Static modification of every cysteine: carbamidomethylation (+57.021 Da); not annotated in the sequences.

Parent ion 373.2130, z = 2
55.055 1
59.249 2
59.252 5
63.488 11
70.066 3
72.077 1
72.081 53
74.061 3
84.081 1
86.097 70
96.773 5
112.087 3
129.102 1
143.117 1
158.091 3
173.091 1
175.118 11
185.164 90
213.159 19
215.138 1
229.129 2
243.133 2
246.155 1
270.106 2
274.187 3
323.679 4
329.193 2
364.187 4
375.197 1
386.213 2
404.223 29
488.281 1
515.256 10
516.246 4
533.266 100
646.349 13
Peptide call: VIEGTAR [secure, 99%]
Chemical formula: C31H56N10O11
Precursor mass error: -2.1 ppm
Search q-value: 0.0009
Stretches of unproven order: G4-T5
Peak assignments: 175.118: y1, 246.155: y2, 404.223: y4, 533.266: y5, 646.349: y6, 323.679: y6^2, 213.159: b2, 158.091: y1-NH3, 229.129: y2-NH3, 329.193: y3-H2O, 386.213: y4-H2O, 515.256: y5-H2O, 185.164: a2, 173.091: int TA, 215.138: int IE-CO, 243.133: int IE, 72.081: immonium V, 74.061: immonium T, 86.097: immonium L/I, 112.087: immonium R-NH3

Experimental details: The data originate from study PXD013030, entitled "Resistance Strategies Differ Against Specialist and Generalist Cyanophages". Recorded for this sample: organism: Synechococcus; treatment: cyanophage infection. Digestion enzyme: trypsin. Instrument = Q Exactive; fragmentation = HCD.